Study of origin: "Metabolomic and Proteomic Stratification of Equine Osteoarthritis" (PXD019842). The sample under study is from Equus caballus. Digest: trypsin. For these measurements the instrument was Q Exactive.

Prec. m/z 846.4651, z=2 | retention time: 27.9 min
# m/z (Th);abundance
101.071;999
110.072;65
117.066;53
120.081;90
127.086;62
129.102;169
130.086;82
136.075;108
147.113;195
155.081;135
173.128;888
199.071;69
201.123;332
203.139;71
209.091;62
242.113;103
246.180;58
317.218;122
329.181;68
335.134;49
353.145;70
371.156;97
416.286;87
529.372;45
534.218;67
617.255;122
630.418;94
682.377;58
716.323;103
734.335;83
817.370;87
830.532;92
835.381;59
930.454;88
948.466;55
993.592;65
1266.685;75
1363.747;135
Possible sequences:
- SLQPGSEYTVTLVAVK	99%
Theoretical neutral mass: 1690.9142 Da
Precursor error: +0.9 ppm
Explained intensity: 79%
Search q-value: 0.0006
Protein match: Fibronectin (FN1, Q28377)
Residues: 1055-1070
Peak assignments:
imm. Q: 101.071
int. PG-CO: 127.086
y1-H2O: 129.102
y1-NH3: 130.086
imm. Y: 136.075
y1: 147.113
int. PG: 155.081
a2: 173.128
b2: 201.123
int. PGS: 242.113
y2: 246.180
y3: 317.218
b3: 329.181
int. PGSE: 371.156
y4: 416.286
y5: 529.372
int. PGSEY: 534.218
y6: 630.418
y13^2+: 682.377
y8: 830.532
y9: 993.592
y12: 1266.685
y13: 1363.747